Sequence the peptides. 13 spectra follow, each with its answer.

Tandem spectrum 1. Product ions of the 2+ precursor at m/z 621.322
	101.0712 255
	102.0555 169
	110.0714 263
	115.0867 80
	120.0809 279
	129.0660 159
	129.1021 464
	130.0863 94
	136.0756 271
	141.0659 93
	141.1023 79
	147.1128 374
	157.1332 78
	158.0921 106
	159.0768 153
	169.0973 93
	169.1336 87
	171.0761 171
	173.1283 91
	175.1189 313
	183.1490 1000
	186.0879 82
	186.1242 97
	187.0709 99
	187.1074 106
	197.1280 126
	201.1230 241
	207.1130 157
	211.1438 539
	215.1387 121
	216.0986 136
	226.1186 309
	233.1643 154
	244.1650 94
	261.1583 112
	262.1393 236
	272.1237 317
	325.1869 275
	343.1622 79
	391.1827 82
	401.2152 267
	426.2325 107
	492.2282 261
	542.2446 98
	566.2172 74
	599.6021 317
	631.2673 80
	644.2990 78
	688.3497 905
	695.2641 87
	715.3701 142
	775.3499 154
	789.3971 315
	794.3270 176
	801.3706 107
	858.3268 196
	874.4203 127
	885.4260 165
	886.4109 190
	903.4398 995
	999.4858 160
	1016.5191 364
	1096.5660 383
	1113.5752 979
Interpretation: GAPLNTPVTEDK
Certainty: confident
Could also be: none found
Elemental formula: C53H88N14O20; Intensity explained: 62%
Interpreted peaks: a2 at 101.0712, imm E at 102.0555, b2 at 129.0660, y1-H2O at 129.1021, y1-NH3 at 130.0863, internal AP-CO at 141.1023, y1 at 147.1128, internal AP at 169.0973, internal PV-CO at 169.1336, internal VT-CO at 173.1283, internal PL-CO at 183.1490, internal PV at 197.1280, internal VT at 201.1230, internal PL at 211.1438, internal NT at 216.0986, b3 at 226.1186, y2 at 262.1393, internal PLN at 325.1869, y3 at 391.1827, internal PLNT at 426.2325, y4 at 492.2282, internal PVTED at 542.2446, y6 at 688.3497, y7 at 789.3971, y8-H2O at 885.4260, y8-NH3 at 886.4109, y8 at 903.4398, y9 at 1016.5191, y10 at 1113.5752

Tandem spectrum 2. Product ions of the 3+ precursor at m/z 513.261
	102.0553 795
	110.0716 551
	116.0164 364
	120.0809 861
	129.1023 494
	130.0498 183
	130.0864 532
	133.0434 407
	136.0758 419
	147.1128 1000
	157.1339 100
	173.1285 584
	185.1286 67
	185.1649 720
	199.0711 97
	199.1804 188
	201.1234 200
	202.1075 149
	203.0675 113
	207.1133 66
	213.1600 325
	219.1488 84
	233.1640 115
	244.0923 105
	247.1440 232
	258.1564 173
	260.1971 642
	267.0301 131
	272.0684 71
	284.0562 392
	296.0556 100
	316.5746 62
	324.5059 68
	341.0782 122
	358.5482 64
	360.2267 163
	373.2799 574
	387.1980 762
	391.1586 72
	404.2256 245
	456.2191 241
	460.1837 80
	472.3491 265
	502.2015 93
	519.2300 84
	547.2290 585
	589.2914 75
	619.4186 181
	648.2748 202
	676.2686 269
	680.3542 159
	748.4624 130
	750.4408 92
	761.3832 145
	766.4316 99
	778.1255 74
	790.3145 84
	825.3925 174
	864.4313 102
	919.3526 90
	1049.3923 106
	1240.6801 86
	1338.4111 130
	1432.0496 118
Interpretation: RTEC(cam)ENEFVLIK
Certainty: confident
Could also be: none found
Elemental formula: C66H108N18O22S; Intensity explained: 53%
Interpreted peaks: imm E at 102.0553, imm F at 120.0809, y1-H2O at 129.1023, y1-NH3 at 130.0864, imm C(cam) at 133.0434, y1 at 147.1128, b2 at 258.1564, y2 at 260.1971, internal FVL at 360.2267, y3 at 373.2799, b3 at 387.1980, internal NEF at 391.1586, b7²⁺ at 460.1837, y4 at 472.3491, a4 at 519.2300, b4 at 547.2290, y5 at 619.4186, a5 at 648.2748, b5 at 676.2686, y6 at 748.4624, b6 at 790.3145, b7 at 919.3526, b8-NH3 at 1049.3923

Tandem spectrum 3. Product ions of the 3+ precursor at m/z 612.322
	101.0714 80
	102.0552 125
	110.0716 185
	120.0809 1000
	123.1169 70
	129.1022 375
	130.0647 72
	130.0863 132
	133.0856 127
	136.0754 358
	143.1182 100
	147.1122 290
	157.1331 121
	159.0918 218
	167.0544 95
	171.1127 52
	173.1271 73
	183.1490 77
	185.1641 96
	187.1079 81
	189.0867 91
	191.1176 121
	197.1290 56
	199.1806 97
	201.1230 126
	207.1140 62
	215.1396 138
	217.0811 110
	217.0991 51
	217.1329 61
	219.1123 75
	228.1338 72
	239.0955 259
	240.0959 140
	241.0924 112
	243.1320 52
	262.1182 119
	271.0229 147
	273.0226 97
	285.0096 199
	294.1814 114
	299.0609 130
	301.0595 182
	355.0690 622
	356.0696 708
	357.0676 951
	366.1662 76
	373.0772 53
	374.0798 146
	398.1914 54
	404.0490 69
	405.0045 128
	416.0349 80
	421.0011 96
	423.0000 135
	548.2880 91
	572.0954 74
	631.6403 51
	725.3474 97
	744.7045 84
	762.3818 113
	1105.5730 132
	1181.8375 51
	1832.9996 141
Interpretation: AFVGNQLPFVGFTYFK
Certainty: probable
Could also be: none found
Elemental formula: C92H127N19O21; Intensity explained: 28%
Interpreted peaks: imm Q at 101.0714, imm F at 120.0809, y1-H2O at 129.1022, y1-NH3 at 130.0863, imm Y at 136.0754, y1 at 147.1122, a2 at 191.1176, b2 at 219.1123, y2 at 294.1814, internal PFVGF at 548.2880, y6 at 762.3818, y9 at 1105.5730

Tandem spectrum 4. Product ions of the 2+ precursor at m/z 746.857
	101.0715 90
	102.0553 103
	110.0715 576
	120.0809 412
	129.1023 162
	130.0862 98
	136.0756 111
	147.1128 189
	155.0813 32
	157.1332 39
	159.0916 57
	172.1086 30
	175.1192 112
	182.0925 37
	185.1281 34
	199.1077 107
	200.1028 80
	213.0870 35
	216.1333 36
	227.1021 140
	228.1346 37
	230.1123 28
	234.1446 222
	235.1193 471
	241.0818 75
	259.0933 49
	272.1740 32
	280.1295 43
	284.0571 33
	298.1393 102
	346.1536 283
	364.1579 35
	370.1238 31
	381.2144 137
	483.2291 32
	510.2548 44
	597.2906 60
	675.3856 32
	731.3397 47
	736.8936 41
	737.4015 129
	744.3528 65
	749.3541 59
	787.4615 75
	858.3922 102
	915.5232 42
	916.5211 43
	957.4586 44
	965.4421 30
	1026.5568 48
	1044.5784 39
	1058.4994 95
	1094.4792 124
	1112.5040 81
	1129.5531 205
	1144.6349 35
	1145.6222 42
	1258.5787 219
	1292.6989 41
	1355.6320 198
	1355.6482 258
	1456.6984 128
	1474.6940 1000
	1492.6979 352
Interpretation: HPEATVNFSEFSK
Certainty: confident
Could also be: none found
Elemental formula: C67H97N17O22; Intensity explained: 64%
Interpreted peaks: imm E at 102.0553, imm H at 110.0715, imm F at 120.0809, y1-H2O at 129.1023, y1-NH3 at 130.0862, y1 at 147.1128, internal PE-CO at 199.1077, y2-H2O at 216.1333, internal PE at 227.1021, y2 at 234.1446, b2 at 235.1193, internal PEA-H2O at 280.1295, internal PEA at 298.1393, b3-H2O at 346.1536, b3 at 364.1579, y3 at 381.2144, b9-H2O²⁺ at 483.2291, y4 at 510.2548, y5 at 597.2906, b7-H2O at 731.3397, y6 at 744.3528, b7 at 749.3541, y7 at 858.3922, y8 at 957.4586, b9-H2O at 965.4421, y9 at 1058.4994, b10-H2O at 1094.4792, b10 at 1112.5040, y10 at 1129.5531, y11 at 1258.5787, y12 at 1355.6482, precursor at 1492.6979

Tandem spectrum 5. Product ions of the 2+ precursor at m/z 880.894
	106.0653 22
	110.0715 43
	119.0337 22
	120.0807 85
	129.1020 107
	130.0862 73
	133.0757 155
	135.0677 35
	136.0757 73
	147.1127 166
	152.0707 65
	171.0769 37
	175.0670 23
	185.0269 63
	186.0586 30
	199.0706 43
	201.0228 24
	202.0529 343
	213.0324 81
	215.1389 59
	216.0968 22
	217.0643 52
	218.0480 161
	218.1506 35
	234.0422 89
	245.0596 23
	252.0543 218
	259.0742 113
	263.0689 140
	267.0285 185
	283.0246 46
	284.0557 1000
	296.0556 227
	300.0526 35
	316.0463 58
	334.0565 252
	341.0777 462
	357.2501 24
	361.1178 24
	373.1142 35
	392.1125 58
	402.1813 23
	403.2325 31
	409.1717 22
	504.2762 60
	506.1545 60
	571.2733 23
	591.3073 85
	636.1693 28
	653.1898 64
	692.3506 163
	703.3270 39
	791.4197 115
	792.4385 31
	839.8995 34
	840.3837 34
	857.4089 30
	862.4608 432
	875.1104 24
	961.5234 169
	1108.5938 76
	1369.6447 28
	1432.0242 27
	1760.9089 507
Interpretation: M(ox)DENM(ox)FVAVTSTNAAK
Certainty: confident
Could also be: none found
Elemental formula: C72H117N19O28S2; Intensity explained: 29%
Interpreted peaks: imm F at 120.0807, y1-H2O at 129.1020, y1-NH3 at 130.0862, y1 at 147.1127, b2-CH4SO at 199.0706, y2 at 218.1506, b2-H2O at 245.0596, b2 at 263.0689, b3 at 392.1125, y4 at 403.2325, y5 at 504.2762, b4 at 506.1545, y6 at 591.3073, b5-NH3 at 636.1693, b5 at 653.1898, y7 at 692.3506, y8 at 791.4197, y9 at 862.4608, y10 at 961.5234, y11 at 1108.5938

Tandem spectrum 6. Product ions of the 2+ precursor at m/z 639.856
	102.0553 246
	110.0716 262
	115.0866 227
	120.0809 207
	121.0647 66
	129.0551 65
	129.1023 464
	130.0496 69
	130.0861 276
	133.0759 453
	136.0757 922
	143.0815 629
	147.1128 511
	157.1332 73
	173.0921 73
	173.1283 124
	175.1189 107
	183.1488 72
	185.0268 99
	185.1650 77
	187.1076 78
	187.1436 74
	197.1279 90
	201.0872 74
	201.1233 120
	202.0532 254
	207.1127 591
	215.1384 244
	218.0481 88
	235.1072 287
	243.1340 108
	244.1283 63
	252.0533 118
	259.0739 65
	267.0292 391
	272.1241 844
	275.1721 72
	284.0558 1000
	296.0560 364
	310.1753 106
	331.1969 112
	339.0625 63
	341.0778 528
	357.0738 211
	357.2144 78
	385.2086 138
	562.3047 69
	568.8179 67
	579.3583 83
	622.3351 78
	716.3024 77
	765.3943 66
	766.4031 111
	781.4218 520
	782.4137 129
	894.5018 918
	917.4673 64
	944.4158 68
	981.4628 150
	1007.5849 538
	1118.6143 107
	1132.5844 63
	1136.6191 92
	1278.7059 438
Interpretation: AAEILSDRLYK
Certainty: confident
Could also be: none found
Elemental formula: C57H95N15O18; Intensity explained: 54%
Interpreted peaks: imm E at 102.0553, a2 at 115.0866, y1-H2O at 129.1023, y1-NH3 at 130.0861, imm Y at 136.0757, b2 at 143.0815, y1 at 147.1128, internal AE-CO at 173.0921, internal LS-CO at 173.1283, internal AE at 201.0872, internal LS at 201.1233, internal EI-CO at 215.1384, internal EI at 243.1340, a3 at 244.1283, b3 at 272.1241, y2 at 310.1753, a4 at 357.2144, b4 at 385.2086, y9²⁺ at 568.8179, y4 at 579.3583, y6 at 781.4218, y7 at 894.5018, y8 at 1007.5849, y9-H2O at 1118.6143, b10 at 1132.5844, y9 at 1136.6191, precursor at 1278.7059

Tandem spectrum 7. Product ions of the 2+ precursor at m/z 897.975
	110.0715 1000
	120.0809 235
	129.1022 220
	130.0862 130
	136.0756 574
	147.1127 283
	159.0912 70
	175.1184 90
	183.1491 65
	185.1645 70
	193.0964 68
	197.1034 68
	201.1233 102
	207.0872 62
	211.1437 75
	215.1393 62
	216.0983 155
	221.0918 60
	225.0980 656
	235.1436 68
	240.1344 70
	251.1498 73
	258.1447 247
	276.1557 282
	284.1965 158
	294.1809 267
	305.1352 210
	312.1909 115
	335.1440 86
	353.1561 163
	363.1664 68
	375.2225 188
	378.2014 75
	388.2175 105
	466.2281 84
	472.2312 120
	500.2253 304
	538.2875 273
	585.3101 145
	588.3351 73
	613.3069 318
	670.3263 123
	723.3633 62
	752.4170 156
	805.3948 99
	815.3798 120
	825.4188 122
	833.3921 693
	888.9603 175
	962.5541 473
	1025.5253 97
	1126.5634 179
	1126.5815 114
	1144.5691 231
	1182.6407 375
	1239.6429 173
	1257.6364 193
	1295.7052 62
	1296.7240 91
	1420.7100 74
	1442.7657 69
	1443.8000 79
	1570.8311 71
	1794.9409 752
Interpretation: HSQFIGYPITLYVEK
Certainty: confident
Could also be: none found
Elemental formula: C86H127N19O23; Intensity explained: 85%
Interpreted peaks: imm H at 110.0715, imm F at 120.0809, y1-H2O at 129.1022, y1-NH3 at 130.0862, imm Y at 136.0756, y1 at 147.1127, internal PI-CO at 183.1491, internal GY-CO at 193.0964, a2 at 197.1034, b2-H2O at 207.0872, internal PI at 211.1437, internal IT at 215.1393, internal SQ at 216.0983, internal GY at 221.0918, b2 at 225.0980, y2-H2O at 258.1447, y2 at 276.1557, internal PIT-H2O at 294.1809, internal PIT at 312.1909, b3-H2O at 335.1440, b3 at 353.1561, internal SQF at 363.1664, y3 at 375.2225, internal TLY at 378.2014, a4 at 472.2312, b4 at 500.2253, y4 at 538.2875, a5 at 585.3101, internal PITLY at 588.3351, b5 at 613.3069, b6 at 670.3263, y6 at 752.4170, a7 at 805.3948, b7-H2O at 815.3798, b7 at 833.3921, precursor-H2O²⁺ at 888.9603, y8 at 962.5541, b9-H2O at 1025.5253, b10-H2O at 1126.5634, b10 at 1144.5691, y10 at 1182.6407, b11-H2O at 1239.6429, y11 at 1295.7052, b12 at 1420.7100, y12 at 1442.7657, y13 at 1570.8311, precursor at 1794.9409

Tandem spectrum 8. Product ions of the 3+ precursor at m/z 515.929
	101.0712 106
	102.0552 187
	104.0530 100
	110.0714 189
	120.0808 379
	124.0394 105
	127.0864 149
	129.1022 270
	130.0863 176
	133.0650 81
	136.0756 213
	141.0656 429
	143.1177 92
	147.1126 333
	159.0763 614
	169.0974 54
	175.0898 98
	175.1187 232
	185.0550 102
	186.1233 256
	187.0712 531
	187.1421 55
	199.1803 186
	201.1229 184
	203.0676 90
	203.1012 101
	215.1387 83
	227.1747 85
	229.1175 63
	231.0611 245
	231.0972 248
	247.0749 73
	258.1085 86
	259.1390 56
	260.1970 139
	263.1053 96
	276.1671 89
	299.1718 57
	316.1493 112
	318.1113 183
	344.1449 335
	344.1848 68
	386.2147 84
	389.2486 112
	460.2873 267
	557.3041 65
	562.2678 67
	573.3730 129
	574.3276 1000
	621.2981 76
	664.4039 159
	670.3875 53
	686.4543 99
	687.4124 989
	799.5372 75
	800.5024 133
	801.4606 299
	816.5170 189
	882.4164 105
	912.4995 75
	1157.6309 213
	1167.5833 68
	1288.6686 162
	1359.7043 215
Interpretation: GEAMDLQHGSLFLK
Certainty: confident
Could also be: none found
Elemental formula: C68H108N18O21S; Intensity explained: 37%
Interpreted peaks: imm Q at 101.0712, imm E at 102.0552, imm M at 104.0530, imm H at 110.0714, imm F at 120.0808, y1-H2O at 129.1022, y1-NH3 at 130.0863, y1 at 147.1126, a2 at 159.0763, b2 at 187.0712, b3 at 258.1085, y2 at 260.1970, internal AMD at 318.1113, y6 at 664.4039, y7 at 801.4606, y8-NH3 at 912.4995, y10 at 1157.6309, y11 at 1288.6686, y12 at 1359.7043

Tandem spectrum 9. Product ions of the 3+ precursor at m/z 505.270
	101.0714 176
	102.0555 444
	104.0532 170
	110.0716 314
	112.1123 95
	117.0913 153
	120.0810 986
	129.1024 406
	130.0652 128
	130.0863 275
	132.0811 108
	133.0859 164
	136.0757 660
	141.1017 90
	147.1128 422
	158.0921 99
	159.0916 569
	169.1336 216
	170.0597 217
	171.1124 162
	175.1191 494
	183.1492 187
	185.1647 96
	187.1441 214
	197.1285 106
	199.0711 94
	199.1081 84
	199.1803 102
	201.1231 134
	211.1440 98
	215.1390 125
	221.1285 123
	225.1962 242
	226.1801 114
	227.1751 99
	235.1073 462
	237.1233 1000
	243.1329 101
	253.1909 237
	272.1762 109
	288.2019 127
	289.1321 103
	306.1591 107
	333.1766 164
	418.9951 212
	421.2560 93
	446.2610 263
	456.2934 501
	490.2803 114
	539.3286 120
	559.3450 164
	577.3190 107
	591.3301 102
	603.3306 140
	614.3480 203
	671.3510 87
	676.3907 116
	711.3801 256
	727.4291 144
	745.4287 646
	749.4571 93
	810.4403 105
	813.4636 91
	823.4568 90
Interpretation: ESELLEPLM(ox)PAIR
Certainty: probable
Could also be: none found
Elemental formula: C66H112N16O22S; Intensity explained: 16%
Interpreted peaks: a1 at 102.0555, imm M at 104.0532, y1-NH3 at 158.0921, y1 at 175.1191, b2-H2O at 199.0711, y2 at 288.2019, y4 at 456.2934, y5-CH4SO at 539.3286, y5 at 603.3306, y7 at 813.4636

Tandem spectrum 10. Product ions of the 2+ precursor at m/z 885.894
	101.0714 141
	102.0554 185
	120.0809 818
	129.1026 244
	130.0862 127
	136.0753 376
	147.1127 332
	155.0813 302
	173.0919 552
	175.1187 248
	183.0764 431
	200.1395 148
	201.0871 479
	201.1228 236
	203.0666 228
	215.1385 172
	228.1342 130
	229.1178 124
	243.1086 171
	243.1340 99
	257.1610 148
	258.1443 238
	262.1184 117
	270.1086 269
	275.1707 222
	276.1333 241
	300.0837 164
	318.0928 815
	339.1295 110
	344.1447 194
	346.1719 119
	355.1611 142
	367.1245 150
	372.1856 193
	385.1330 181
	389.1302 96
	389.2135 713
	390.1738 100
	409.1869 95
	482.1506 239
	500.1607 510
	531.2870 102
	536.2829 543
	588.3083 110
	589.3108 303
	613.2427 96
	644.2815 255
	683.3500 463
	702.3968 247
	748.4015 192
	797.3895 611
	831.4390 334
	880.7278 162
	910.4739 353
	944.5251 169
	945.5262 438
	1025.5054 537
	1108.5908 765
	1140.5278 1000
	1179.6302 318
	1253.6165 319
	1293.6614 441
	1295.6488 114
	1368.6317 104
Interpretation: EASDDLDDLNFFNQK
Certainty: confident
Could also be: none found
Elemental formula: C76H111N19O30; Intensity explained: 67%
Interpreted peaks: imm Q at 101.0714, a1 at 102.0554, imm F at 120.0809, y1-H2O at 129.1026, y1-NH3 at 130.0862, y1 at 147.1127, a2 at 173.0919, b2-H2O at 183.0764, internal LN-CO at 200.1395, b2 at 201.0871, internal DL-CO at 201.1228, internal SD at 203.0666, internal LN at 228.1342, internal DL at 229.1178, internal NQ at 243.1086, y2-H2O at 257.1610, y2-NH3 at 258.1443, internal NF at 262.1184, b3-H2O at 270.1086, y2 at 275.1707, internal SDD-H2O at 300.0837, internal SDD at 318.0928, internal DDL at 344.1447, y3-NH3 at 372.1856, b4-H2O at 385.1330, internal ASDD at 389.1302, y3 at 389.2135, internal FNQ at 390.1738, internal NFF at 409.1869, b5-H2O at 500.1607, y4 at 536.2829, b6-H2O at 613.2427, y5 at 683.3500, y6 at 797.3895, y7 at 910.4739, y8 at 1025.5054, y9 at 1140.5278, y10 at 1253.6165, y11 at 1368.6317

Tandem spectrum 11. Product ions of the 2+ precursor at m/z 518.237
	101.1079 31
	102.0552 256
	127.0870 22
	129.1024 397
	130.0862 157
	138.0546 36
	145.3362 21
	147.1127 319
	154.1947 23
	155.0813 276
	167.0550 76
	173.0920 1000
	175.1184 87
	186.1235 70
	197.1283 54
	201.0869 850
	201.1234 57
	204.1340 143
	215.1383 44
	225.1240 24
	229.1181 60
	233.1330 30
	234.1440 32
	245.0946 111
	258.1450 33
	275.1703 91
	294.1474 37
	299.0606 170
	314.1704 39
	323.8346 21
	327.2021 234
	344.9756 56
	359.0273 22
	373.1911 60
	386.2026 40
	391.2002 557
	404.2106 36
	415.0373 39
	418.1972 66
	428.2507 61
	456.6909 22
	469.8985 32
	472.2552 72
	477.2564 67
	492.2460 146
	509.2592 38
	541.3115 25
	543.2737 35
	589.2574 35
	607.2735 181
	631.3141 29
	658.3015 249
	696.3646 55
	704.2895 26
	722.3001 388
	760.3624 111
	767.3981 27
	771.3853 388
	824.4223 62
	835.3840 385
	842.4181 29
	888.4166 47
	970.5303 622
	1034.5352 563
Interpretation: AELDDTPM(ox)K
Certainty: confident
Could also be: none found
Elemental formula: C42H70N10O18S; Intensity explained: 65%
Interpreted peaks: imm K at 101.1079, imm E at 102.0552, y1-H2O at 129.1024, y1-NH3 at 130.0862, y1 at 147.1127, a2 at 173.0920, b2 at 201.0869, internal LD-CO at 201.1234, internal LD at 229.1181, internal PM(ox) at 245.0946, y2 at 294.1474, b3 at 314.1704, y3-CH4SO at 327.2021, y3-H2O at 373.1911, y3 at 391.2002, y7²⁺ at 418.1972, y4-CH4SO at 428.2507, y4 at 492.2460, y5-CH4SO at 543.2737, y5-H2O at 589.2574, y5 at 607.2735, y6-CH4SO at 658.3015, y6-H2O at 704.2895, y6 at 722.3001, y7-CH4SO at 771.3853, y7 at 835.3840

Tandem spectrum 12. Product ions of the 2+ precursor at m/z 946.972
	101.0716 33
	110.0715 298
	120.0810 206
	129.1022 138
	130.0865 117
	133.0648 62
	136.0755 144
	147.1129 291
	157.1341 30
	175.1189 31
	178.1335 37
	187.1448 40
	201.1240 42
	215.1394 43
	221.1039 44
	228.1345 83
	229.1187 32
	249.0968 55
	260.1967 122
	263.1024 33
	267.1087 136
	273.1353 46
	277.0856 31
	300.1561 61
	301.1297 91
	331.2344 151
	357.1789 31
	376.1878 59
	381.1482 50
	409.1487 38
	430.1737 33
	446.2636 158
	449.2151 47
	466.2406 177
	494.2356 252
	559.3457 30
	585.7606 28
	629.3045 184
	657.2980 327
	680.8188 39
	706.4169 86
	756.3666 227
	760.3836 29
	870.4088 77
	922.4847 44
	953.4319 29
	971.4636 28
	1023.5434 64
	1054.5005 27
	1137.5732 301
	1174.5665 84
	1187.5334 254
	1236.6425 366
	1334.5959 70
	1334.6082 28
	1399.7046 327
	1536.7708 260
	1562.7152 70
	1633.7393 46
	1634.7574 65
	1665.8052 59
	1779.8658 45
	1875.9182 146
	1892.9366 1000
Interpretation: LNEHYVNTTDFLDAIK
Certainty: confident
Could also be: none found
Elemental formula: C85H129N21O28; Intensity explained: 89%
Interpreted peaks: imm H at 110.0715, imm F at 120.0810, y1-H2O at 129.1022, y1-NH3 at 130.0865, imm Y at 136.0755, y1 at 147.1129, internal LD-CO at 201.1240, b2 at 228.1345, internal LD at 229.1187, internal EH-H2O at 249.0968, y2 at 260.1967, internal DF at 263.1024, internal EH at 267.1087, internal HY-CO at 273.1353, internal LDA at 300.1561, internal HY at 301.1297, y3 at 331.2344, b3 at 357.1789, internal DFL at 376.1878, internal EHY at 430.1737, y4 at 446.2636, a4 at 466.2406, b4 at 494.2356, y5 at 559.3457, b10-NH3²⁺ at 585.7606, a5 at 629.3045, b5 at 657.2980, y6 at 706.4169, b6 at 756.3666, y13-NH3²⁺ at 760.3836, b7 at 870.4088, y8 at 922.4847, b8-H2O at 953.4319, b8 at 971.4636, y9 at 1023.5434, b9-H2O at 1054.5005, y10 at 1137.5732, b10 at 1187.5334, y11 at 1236.6425, b11 at 1334.5959, y12 at 1399.7046, y13 at 1536.7708, b13 at 1562.7152, b14 at 1633.7393, y14 at 1665.8052, y15 at 1779.8658, precursor at 1892.9366

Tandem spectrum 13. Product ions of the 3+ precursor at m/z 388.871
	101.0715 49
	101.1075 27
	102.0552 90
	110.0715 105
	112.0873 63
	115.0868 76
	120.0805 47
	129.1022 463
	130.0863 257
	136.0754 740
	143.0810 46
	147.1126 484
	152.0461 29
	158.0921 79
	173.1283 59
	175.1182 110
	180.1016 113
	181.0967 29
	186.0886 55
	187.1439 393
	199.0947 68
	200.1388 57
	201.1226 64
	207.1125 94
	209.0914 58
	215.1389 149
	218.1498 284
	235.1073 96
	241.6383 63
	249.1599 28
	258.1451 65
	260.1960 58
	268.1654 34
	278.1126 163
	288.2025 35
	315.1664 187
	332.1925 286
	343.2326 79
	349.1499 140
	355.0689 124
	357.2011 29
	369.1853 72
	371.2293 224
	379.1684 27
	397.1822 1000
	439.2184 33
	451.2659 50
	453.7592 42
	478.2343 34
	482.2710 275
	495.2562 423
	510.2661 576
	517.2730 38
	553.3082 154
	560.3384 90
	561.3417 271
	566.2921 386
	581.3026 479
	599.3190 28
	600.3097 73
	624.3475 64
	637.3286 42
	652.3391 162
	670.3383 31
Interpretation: EERLAAYNAK
Certainty: confident
Could also be: none found
Elemental formula: C50H81N15O17; Intensity explained: 70%
Interpreted peaks: imm K at 101.1075, a1 at 102.0552, imm R-NH3 at 112.0873, internal AA-CO at 115.0868, y1-H2O at 129.1022, y1-NH3 at 130.0863, imm Y at 136.0754, internal AA at 143.0810, y1 at 147.1126, internal NA-CO at 158.0921, internal NA at 186.0886, b3-H2O²⁺ at 199.0947, y2-H2O at 200.1388, y2-NH3 at 201.1226, internal AY-CO at 207.1125, y2 at 218.1498, internal AY at 235.1073, internal YN at 278.1126, y3-NH3 at 315.1664, y3 at 332.1925, internal AYN at 349.1499, b3-H2O at 397.1822, y8²⁺ at 453.7592, y4-NH3 at 478.2343, y4 at 495.2562, b4-H2O at 510.2661, y5 at 566.2921, b5-H2O at 581.3026, b5 at 599.3190, y6 at 637.3286, b6-H2O at 652.3391

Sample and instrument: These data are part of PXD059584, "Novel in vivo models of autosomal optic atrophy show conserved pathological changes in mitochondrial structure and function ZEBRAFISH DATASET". Species: Danio rerio. The protein sample was treated with trypsin for digestion. Spectra were acquired on Q Exactive. These are deconvoluted peaks, so an ion of higher charge, the precursor included, can appear at its 1+ m/z.